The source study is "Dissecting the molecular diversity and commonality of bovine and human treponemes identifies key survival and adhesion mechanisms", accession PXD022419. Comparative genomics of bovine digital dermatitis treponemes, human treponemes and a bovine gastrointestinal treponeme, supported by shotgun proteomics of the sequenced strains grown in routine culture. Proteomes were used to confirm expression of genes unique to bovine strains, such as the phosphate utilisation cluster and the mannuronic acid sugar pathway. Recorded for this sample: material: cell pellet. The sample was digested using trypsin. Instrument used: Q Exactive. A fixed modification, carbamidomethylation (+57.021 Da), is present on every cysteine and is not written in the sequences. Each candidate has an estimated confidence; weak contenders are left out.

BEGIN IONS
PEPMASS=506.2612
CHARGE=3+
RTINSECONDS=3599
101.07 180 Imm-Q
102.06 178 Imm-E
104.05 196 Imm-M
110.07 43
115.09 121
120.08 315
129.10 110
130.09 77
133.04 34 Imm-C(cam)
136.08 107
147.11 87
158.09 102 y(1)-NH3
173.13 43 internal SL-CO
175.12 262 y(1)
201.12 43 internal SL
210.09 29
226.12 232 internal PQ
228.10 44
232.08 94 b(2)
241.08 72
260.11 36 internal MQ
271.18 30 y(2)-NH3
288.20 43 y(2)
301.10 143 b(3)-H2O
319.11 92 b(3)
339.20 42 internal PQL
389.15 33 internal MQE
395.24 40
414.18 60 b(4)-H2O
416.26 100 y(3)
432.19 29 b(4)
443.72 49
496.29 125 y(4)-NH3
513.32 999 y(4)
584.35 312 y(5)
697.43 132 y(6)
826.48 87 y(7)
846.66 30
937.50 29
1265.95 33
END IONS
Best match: ACSLMQELAPQLR
Posterior probability: 99%
Explained intensity: 75%; Protein: Uncharacterized protein (HMPREF9195_02108, A0AA87NQF4); Measured neutral mass: 1515.762 Da; Order not shown by the fragments: A1-C2, M5-Q6